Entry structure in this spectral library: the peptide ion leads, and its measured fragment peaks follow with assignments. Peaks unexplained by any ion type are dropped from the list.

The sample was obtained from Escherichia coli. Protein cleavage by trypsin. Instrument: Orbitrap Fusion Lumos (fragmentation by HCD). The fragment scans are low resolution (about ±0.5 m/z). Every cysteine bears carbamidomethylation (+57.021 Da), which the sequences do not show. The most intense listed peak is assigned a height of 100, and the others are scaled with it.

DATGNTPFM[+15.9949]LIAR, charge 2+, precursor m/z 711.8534
120.32 / 29 = Imm-F
159.23 / 67 = a2
175.29 / 55 = y1
187.23 / 73 = b2
246.29 / 52 = y2
270.30 / 30 = b3-H2O
288.22 / 29 = b3
327.22 / 27 = b4-H2O
359.32 / 34 = y3
432.41 / 44 = y7^2
442.23 / 25 = b5-NH3
472.39 / 39 = y4
863.48 / 100 = y7
864.47 / 54 = y7 M+1
Reliability: high

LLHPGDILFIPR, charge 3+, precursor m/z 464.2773
120.21 / 30 = Imm-F
175.15 / 22 = y1
199.29 / 9 = a2
227.24 / 8 = b2
255.17 / 31 = y2-NH3
272.24 / 49 = y2
364.25 / 51 = b3
365.26 / 16 = b3 M+1
385.28 / 25 = y3
386.25 / 7 = y3 M+1
532.35 / 100 = y4
533.32 / 31 = y4 M+1
633.30 / 44 = b6
634.28 / 16 = b6 M+1
645.38 / 14 = y5
646.38 / 7 = y5 M+1
746.40 / 29 = b7
747.38 / 12 = b7 M+1
Reliability: high